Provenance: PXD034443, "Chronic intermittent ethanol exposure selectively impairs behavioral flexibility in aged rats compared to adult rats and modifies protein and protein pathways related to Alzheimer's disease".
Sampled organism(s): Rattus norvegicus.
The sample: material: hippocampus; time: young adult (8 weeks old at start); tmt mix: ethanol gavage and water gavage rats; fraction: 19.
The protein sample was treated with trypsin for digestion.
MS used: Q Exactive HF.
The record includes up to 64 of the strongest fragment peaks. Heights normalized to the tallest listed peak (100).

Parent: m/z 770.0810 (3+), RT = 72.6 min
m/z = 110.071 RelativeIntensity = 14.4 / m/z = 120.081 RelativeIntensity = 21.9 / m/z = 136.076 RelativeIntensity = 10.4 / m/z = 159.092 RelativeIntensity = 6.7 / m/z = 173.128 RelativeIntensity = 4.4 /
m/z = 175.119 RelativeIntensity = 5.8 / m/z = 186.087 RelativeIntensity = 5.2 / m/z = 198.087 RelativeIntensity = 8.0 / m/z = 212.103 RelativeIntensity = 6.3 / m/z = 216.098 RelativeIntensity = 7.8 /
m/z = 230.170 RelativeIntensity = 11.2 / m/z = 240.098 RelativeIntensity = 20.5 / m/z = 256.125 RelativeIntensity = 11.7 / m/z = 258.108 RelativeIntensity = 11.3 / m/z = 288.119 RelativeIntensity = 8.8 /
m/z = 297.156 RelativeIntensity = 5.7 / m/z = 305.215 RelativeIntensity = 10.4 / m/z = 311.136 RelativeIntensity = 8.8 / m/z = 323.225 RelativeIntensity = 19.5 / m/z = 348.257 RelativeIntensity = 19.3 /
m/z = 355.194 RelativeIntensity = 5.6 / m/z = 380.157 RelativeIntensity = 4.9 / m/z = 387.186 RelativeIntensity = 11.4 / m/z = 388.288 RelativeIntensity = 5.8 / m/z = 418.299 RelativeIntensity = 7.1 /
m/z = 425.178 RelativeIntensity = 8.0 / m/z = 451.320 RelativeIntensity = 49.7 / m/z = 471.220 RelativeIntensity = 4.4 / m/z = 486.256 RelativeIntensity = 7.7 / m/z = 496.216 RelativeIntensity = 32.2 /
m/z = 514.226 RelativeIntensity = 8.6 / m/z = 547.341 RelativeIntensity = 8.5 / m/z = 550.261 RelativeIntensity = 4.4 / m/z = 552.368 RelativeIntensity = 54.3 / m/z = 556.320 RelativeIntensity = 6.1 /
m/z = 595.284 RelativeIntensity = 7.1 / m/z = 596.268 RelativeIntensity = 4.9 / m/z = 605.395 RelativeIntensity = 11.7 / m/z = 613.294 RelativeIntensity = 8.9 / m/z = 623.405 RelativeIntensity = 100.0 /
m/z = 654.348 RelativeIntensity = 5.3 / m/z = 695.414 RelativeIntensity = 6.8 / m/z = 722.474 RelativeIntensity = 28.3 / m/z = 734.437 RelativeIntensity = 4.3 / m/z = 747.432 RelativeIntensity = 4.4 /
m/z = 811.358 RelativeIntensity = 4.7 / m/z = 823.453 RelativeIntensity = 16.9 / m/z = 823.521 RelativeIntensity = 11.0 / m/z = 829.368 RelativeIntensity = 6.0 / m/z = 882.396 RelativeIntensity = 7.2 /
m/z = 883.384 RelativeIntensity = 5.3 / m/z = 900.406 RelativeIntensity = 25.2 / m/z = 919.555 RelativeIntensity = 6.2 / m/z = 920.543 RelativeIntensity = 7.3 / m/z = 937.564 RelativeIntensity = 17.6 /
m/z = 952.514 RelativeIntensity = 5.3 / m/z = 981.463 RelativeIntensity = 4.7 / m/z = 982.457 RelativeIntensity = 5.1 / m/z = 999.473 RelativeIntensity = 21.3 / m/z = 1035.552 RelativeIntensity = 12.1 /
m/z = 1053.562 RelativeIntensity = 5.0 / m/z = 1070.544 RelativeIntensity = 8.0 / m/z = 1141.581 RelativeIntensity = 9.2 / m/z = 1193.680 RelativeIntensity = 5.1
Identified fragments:
m/z 451.320: y1 +K[TMTpro]
m/z 552.368: y2 +T
m/z 623.405: y3 +A
m/z 722.474: y4 +V
m/z 823.521: y5 +T
m/z 937.564: y6 +N
m/z 258.108: b2 +EQ
m/z 514.226: b5 +ANA
m/z 613.294: b6 +V
m/z 829.368: b8 +SE
m/z 900.406: b9 +A
m/z 999.473: b10 +V
m/z 605.395: y3-H2O
m/z 919.555: y6-H2O
m/z 920.543: y6-NH3
m/z 1193.680: y9-NH3
m/z 240.098: b2-H2O
m/z 311.136: b3-H2O
m/z 425.178: b4-H2O
m/z 496.216: b5-H2O
m/z 595.284: b6-H2O
m/z 596.268: b6-NH3
m/z 811.358: b8-H2O
m/z 882.396: b9-H2O
m/z 883.384: b9-NH3
m/z 981.463: b10-H2O
m/z 982.457: b10-NH3
m/z 186.087: int(AN)
m/z 198.087: int(NT-H2O)
m/z 216.098: int(NT)
m/z 288.119: int(SEA)
m/z 387.186: int(AVSE)
m/z 305.215: tag ion
Best match: EQANAVSEAVVSSVNTVATK[TMTpro], probability 99%
Modified residues: a TMTpro tag on K20
Elemental formula: C91[13C]7H167N25[15N]2O36
Precursor mass error: -1.3 ppm
Share of listed intensity explained: 66%
Cleavages seen: 12 of 19
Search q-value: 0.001